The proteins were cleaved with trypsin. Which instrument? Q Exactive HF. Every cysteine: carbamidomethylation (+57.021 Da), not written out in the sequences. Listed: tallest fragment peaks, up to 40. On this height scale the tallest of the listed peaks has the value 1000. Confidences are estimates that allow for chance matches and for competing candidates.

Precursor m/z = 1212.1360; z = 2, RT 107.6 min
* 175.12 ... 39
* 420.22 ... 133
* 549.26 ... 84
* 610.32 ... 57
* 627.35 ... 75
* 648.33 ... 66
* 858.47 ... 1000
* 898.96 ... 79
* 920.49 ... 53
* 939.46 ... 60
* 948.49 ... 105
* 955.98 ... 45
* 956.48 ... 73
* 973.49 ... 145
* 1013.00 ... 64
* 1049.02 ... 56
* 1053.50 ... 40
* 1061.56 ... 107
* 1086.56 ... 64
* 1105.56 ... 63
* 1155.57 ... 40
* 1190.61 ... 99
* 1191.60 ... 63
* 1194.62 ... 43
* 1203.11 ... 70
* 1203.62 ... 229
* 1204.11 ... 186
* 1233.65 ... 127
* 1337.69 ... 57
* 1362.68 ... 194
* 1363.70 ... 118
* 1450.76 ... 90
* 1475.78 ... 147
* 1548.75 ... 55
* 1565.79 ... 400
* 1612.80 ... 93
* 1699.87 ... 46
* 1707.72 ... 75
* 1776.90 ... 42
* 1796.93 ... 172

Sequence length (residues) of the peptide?
Peptide length = 22 residues.

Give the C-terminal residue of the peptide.
The residue is arginine (R).

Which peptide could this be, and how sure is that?
1. ITLANNPSHLEFIDPIVEGSTR (99%)

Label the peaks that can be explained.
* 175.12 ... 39 [y1]
* 420.22 ... 133 [y4]
* 549.26 ... 84 [y5]
* 610.32 ... 57 [b6-NH3]
* 627.35 ... 75 [b6]
* 648.33 ... 66 [y6]
* 858.47 ... 1000 [y8]
* 898.96 ... 79 [y16(2+)]
* 920.49 ... 53 [a9]
* 939.46 ... 60 [unknown]
* 948.49 ... 105 [b9]
* 955.98 ... 45 [y17(2+)]
* 956.48 ... 73 [y9-NH3]
* 973.49 ... 145 [y9]
* 1013.00 ... 64 [y18(2+)]
* 1049.02 ... 56 [unknown]
* 1053.50 ... 40 [unknown]
* 1061.56 ... 107 [b10]
* 1086.56 ... 64 [y10]
* 1105.56 ... 63 [unknown]
* 1155.57 ... 40 [y21(2+)]
* 1190.61 ... 99 [b11]
* 1191.60 ... 63 [unknown]
* 1194.62 ... 43 [unknown]
* 1203.11 ... 70 [precursor-H2O(2+)]
* 1203.62 ... 229 [precursor-NH3(2+)]
* 1204.11 ... 186 [unknown]
* 1233.65 ... 127 [y11]
* 1337.69 ... 57 [b12]
* 1362.68 ... 194 [y12]
* 1363.70 ... 118 [unknown]
* 1450.76 ... 90 [b13]
* 1475.78 ... 147 [y13]
* 1548.75 ... 55 [b14-NH3]
* 1565.79 ... 400 [b14]
* 1612.80 ... 93 [unknown]
* 1699.87 ... 46 [y15]
* 1707.72 ... 75 [unknown]
* 1776.90 ... 42 [unknown]
* 1796.93 ... 172 [y16]

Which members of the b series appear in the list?
b6, b9, b10, b11, b12, b13 and b14.

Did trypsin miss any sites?
No.